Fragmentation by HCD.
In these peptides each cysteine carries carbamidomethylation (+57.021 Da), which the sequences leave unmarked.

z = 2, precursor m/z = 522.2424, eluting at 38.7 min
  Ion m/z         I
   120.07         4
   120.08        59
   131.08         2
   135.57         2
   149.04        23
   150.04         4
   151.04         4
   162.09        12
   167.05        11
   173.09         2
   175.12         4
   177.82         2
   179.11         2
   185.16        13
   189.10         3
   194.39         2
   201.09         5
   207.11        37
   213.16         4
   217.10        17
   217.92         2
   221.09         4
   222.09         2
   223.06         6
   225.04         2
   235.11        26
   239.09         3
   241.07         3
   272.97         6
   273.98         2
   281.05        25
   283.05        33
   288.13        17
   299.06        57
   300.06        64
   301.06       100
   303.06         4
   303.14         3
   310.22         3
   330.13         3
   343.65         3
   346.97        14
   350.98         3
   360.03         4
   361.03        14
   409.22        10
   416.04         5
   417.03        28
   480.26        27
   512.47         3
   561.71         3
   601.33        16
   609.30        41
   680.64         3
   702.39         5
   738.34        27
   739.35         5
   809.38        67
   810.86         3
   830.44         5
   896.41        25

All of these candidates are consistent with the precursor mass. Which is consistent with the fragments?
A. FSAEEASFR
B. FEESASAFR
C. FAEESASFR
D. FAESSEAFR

Candidate A. Matched b and y ions per candidate: 8 for A, 3 for B, 4 for C and 3 for D.

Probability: 0.99
Annotated peaks:
mz,ion
809.38,y7
120.08,immonium F
609.30,y5
207.11,a2
738.34,y6
480.26,y4
235.11,b2
896.41,y8
217.10,b2-H2O
288.13,b3-H2O
409.22,y3
201.09,internal AE
175.12,y1
330.13,internal AEE
173.09,internal AE-CO